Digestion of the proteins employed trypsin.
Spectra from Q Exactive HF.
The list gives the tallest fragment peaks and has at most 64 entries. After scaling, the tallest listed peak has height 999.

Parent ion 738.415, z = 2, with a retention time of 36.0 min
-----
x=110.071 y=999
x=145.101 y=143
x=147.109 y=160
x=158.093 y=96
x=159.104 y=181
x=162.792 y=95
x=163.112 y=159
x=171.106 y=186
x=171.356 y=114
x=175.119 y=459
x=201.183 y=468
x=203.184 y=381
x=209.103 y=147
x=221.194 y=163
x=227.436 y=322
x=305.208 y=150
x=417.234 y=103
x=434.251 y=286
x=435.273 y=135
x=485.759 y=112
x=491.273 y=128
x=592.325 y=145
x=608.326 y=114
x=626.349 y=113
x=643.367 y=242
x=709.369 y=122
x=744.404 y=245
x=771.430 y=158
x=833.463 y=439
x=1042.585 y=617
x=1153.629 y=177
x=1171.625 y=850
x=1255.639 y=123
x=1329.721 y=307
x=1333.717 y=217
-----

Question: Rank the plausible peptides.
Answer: [+304.2054]-EGTLQHAFLR
P(correct): 0.99
Next best: none found

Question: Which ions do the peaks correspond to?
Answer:
110.071 Imm-H
158.093 y1-NH3
175.119 y1
209.103 internal HA
434.251 b1
435.273 y3
485.759 b6²⁺
491.273 b2
592.325 b3
626.349 y5-NH3
643.367 y5
771.430 y6
833.463 b5
1042.585 y9
1171.625 b8-NH3

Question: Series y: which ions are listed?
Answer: y1, y3, y5, y6 and y9.

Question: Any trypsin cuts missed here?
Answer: Zero.

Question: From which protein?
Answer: BOS complex subunit NCLN (A0A8C2NSG5), residues 280 to 289; number of other genes with the same peptide: 2.

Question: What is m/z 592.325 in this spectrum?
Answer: The ion at m/z 592.325 is b3, corresponding to the first 3 residues (EGT), charge 1+.